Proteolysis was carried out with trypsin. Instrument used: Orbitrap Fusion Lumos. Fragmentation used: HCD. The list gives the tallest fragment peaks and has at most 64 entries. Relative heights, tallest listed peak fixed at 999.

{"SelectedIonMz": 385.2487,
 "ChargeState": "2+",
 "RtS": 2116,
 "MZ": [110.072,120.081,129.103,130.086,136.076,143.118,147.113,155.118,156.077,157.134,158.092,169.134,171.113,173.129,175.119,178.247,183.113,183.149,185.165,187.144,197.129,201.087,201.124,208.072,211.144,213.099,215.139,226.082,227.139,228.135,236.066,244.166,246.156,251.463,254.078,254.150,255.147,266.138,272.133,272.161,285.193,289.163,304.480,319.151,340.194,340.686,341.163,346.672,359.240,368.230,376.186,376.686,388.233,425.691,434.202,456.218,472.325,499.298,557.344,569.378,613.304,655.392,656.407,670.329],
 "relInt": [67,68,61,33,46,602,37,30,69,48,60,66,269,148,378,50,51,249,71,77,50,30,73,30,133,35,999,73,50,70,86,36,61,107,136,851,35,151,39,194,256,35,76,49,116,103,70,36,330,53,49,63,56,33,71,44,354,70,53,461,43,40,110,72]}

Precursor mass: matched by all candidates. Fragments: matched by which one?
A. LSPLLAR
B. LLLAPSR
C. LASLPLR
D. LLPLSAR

Option A: LSPLLAR. Matched b and y ions per candidate: 8 for A, 3 for B, 3 for C and 4 for D.

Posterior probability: 90%
Interpreted peaks: 569.378: y5; 175.119: y1; 472.325: y4; 359.240: y3; 285.193: y5++; 173.129: a2; 656.407: y6; 201.124: b2; 246.156: y2; 158.092: y1-NH3; 183.113: b2-H2O